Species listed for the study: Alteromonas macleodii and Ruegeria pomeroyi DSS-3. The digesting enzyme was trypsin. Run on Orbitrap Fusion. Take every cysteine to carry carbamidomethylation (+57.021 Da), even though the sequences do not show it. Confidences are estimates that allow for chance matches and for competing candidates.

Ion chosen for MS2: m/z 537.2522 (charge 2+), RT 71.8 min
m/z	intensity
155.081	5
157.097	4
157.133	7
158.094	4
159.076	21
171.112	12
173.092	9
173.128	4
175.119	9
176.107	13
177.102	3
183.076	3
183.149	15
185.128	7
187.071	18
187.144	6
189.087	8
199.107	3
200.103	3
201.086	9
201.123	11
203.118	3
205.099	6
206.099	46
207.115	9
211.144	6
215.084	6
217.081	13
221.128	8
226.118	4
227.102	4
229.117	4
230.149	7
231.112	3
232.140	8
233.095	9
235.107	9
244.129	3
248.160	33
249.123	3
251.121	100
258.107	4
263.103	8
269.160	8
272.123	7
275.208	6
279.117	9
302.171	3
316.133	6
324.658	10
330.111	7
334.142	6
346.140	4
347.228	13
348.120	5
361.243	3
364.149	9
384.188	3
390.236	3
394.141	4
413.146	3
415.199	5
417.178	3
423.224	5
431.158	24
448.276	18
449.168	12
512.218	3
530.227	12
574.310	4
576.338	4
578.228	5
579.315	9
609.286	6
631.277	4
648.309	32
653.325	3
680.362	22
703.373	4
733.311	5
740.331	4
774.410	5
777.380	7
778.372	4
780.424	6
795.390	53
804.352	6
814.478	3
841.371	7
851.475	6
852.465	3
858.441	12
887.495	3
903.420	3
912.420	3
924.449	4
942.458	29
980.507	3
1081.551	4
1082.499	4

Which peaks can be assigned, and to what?
251.121 a2+, 795.390 y7+, 248.160 y2+, 942.458 y8+, 680.362 y6+, 448.276 y4+, 347.228 y3+, 449.168 DTMT internal, 364.149 FDT internal, 279.117 b2+, 579.315 y5+, 777.380 y7-H2O+, 230.149 y2-H2O+, 330.111 DTM-H2O internal, 316.133 TMT-H2O internal, 334.142 TMT internal, 348.120 DTM internal, 924.449 y8-H2O+, 346.140 FDT-H2O internal, 394.141 b3+, 302.171 TVT internal

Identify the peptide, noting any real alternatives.
MFDTMTVTK (almost certain)

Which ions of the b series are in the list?
b2 and b3.

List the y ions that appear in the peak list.
y2, y3, y4, y5, y6, y7 and y8.